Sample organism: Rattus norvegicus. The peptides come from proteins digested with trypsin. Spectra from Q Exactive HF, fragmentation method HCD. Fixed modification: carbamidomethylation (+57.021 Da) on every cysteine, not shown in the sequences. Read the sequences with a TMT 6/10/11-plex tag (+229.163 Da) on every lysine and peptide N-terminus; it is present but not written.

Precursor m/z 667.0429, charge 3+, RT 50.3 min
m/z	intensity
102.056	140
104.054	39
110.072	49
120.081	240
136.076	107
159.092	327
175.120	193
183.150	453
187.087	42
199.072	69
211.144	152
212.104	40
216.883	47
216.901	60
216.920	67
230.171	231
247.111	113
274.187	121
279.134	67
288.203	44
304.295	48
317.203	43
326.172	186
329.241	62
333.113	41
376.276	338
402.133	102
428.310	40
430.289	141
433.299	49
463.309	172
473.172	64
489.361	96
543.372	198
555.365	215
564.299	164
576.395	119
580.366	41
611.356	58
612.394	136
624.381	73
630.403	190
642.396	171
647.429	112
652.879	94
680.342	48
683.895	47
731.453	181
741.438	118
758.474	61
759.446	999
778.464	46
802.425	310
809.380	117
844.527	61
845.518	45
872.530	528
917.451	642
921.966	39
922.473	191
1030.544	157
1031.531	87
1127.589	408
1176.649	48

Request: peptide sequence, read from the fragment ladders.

For precursor m/z 667.0429 and charge 3+: neutral mass 1998.107 Da.

y ladder from the C-terminus, baseline water + proton = 19.018:
y1 175.120: +156.102 = R
y2 274.187: +99.067 = V
y? 555.365: +281.178 = a gap (residues unknown)
y? 642.396: +87.031 = S
y? 802.425: +160.029 = C(+57.02)
y? 917.451: +115.026 = D
y? 1030.544: +113.093 = L/I
y? 1127.589: +97.045 = P
From the last y ion to the whole peptide (MH+): 871.53 = a gap (residues unknown)

Here is the b series, read from the N-terminus and starting from a proton (1.007):
b1 317.203: +316.196 = S with the terminal +229.16
b2 430.289: +113.086 = L/I
b3 543.372: +113.083 = L/I
b4 630.403: +87.031 = S
b5 759.446: +129.043 = E
b6 872.530: +113.084 = L/I

Together the steps give SLLSELPLDCS[281.178 Da]VR, with each open stretch written as its mass. I and L are not distinguished.

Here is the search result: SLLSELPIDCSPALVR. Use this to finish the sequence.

281.178 Da is PAL, whose residues add up to 281.174.
Total: 1998.102 Da calculated, 1998.107 Da from the precursor.

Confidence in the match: firm, 99%
Peak annotations:
175.120: y1
274.187: y2
555.365: y5
642.396: y6
802.425: y7
917.451: y8
1030.544: y9
1127.589: y10
564.299: y10++
317.203: b1
430.289: b2
543.372: b3
630.403: b4
759.446: b5
872.530: b6
624.381: y6-H2O
612.394: b4-H2O
741.438: b5-H2O
731.453: a5
183.150: LP-CO internal
211.144: LP internal
326.172: PID internal
102.056: E immonium
230.171: intact tag